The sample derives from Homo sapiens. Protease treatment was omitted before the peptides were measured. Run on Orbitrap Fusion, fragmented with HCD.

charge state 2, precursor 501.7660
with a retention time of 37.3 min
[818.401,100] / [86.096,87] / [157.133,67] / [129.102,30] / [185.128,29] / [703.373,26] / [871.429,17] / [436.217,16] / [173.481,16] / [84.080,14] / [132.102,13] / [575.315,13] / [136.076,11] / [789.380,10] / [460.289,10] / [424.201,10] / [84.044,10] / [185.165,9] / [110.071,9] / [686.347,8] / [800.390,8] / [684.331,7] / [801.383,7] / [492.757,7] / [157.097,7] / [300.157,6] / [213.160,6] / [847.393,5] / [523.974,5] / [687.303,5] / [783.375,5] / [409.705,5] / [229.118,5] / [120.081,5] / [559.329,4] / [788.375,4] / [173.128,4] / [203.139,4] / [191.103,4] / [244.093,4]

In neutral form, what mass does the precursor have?
Result 1001.517 Da; calc: (m/z − 1.00728) × 2.

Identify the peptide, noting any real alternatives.
ALDQDRTAL [firm, 99%]

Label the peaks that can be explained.
y1 = 132.102, y2 = 203.139, y4 = 460.289, y5 = 575.315, y6 = 703.373, y7 = 818.401, y7++ = 409.705, b2 = 185.128, b3 = 300.157, b7 = 800.390, b8 = 871.429, b8++ = 436.217, y6-NH3 = 686.347, a2 = 157.133, parent-H2O++ = 492.757, internal LD = 229.118, internal DQ = 244.093, immonium Q-NH3 = 84.044, immonium L/I = 86.096

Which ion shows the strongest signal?
Peak m/z 818.401 -> y7: the last 7 residues (DQDRTAL), charge 1+.

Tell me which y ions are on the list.
y1, y2, y4, y5, y6 and y7.

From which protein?
Arf-GAP with SH3 domain, ANK repeat and PH domain-containing protein 1 (ASAP1, Q9ULH1), residues 63 to 71.

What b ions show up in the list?
b2, b3, b7 and b8.